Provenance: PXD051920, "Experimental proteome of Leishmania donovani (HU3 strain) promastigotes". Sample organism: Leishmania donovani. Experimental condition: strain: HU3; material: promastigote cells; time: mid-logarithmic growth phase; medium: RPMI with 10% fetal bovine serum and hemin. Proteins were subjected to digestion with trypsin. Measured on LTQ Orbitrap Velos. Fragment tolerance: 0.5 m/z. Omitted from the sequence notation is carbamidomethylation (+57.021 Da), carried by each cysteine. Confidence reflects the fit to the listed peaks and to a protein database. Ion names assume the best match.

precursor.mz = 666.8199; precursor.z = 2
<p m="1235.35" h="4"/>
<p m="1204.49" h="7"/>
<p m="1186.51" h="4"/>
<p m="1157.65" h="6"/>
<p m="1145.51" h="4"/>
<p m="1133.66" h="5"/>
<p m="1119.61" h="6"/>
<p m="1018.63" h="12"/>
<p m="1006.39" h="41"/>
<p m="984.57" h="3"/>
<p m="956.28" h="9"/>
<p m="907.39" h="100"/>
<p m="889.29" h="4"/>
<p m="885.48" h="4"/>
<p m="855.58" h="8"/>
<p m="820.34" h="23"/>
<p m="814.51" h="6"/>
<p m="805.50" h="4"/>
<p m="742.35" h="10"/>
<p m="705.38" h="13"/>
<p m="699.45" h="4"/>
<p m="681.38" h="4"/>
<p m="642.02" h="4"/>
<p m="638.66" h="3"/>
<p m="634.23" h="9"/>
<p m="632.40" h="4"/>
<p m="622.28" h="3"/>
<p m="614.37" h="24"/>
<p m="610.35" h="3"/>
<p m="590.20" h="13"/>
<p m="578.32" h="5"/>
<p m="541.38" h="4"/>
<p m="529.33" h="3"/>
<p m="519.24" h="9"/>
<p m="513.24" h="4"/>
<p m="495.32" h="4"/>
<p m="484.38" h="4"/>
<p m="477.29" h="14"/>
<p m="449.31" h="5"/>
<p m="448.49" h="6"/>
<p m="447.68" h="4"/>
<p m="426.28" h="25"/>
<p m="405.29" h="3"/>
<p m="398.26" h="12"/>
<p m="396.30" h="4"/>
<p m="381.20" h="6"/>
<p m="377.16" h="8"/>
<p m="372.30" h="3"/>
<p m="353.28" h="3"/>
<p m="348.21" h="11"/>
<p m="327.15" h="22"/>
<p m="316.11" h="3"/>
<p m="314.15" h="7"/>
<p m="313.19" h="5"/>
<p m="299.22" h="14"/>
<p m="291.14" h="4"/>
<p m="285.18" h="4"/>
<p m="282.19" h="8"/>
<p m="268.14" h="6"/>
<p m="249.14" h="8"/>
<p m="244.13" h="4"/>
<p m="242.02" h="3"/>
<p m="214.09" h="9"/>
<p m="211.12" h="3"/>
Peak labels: 377.16 = y3 | 519.24 = y5 | 634.23 = y6 | 705.38 = y7 | 353.28 = y7++ | 820.34 = y8 | 907.39 = y9 | 1006.39 = y10 | 1119.61 = y11 | 214.09 = b3 | 327.15 = b4 | 426.28 = b5 | 513.24 = b6 | 699.45 = b8 | 814.51 = b9 | 885.48 = b10 | 1186.51 = b13 | 244.13 = y2-H2O | 889.29 = y9-H2O | 495.32 = b6-H2O | 610.35 = b7-H2O | 681.38 = b8-H2O | 299.22 = a4 | 398.26 = a5
Possible sequences:
  AAALVSDADAADDK (prob. 99%)
Formula: C54H89N15O24
Theoretical neutral mass: 1331.6205 Da
Backbone bonds with an ion: 10 of 13
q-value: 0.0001
Residues the ladder does not order: none